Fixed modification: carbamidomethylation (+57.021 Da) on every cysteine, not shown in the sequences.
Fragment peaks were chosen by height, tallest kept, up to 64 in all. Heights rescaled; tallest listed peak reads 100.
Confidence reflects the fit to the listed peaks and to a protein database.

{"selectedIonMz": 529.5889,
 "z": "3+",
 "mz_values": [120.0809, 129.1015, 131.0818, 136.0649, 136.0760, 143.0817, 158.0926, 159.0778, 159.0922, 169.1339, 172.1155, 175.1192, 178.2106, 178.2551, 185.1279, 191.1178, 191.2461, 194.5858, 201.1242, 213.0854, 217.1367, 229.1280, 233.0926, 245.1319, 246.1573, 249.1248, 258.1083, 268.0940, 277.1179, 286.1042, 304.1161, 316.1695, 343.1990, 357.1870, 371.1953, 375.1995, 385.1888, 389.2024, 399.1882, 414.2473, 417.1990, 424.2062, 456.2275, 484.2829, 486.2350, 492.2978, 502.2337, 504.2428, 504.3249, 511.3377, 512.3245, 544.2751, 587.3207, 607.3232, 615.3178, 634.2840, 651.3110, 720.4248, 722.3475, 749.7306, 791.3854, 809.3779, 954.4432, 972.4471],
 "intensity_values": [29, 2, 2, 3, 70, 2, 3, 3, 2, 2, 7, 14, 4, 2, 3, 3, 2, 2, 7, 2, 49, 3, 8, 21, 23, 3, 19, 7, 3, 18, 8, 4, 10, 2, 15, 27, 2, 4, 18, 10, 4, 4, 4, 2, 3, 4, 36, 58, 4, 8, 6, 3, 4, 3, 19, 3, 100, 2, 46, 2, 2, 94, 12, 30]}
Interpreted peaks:
- y1+ +R, 175.1192
- y2+ +A, 246.1573
- y3+ +E, 375.1995
- y4+ +E, 504.2428
- y5+ +F, 651.3110
- y6+ +A, 722.3475
- y7+ +S, 809.3779
- y8+ +Y, 972.4471
- b2+ +MI, 245.1319
- b3+ +A, 316.1695
- b5+ +AD, 502.2337
- b6+ +I, 615.3178
- y1-NH3+, 158.0926
- y2-NH3+, 229.1280
- y3-H2O+, 357.1870
- y4-H2O+, 486.2350
- y5-NH3+, 634.2840
- a2+, 217.1367
- a6+, 587.3207
- int(SA-CO), 131.0818
- int(AA), 143.0817
- int(SA), 159.0778
- int(IA), 185.1279
- int(FE-CO), 249.1248
- int(AAD), 258.1083
- int(FE), 277.1179
- int(IAAD), 371.1953
- imm. F, 120.0809
- imm. Y, 136.0760
Hits: {"MIAADIYSAFEEAR": "99%"}
Modifications: none; Formula: C70H107N17O23S; Share of listed intensity explained: 79%; Cleavages seen: 11 of 13; Protein match: oligopeptidase A (LOC113498031, A0A7E5VZF6); Location: 652-665; Measured neutral mass: 1585.745 Da; Order not fixed by the main ion series: M1-I2, A4-D5

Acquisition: Species listed for the study: Spodoptera frugiperda and Trichoplusia ni. The sample: strain: High Five; material: cells; extract: tryptic peptides, high pH reversed-phase prefractionated; method: MaxQuant Andromeda peak list, HCD FTMS. Digested with trypsin. Charge deconvolution was applied to those fragments whose charge was readable.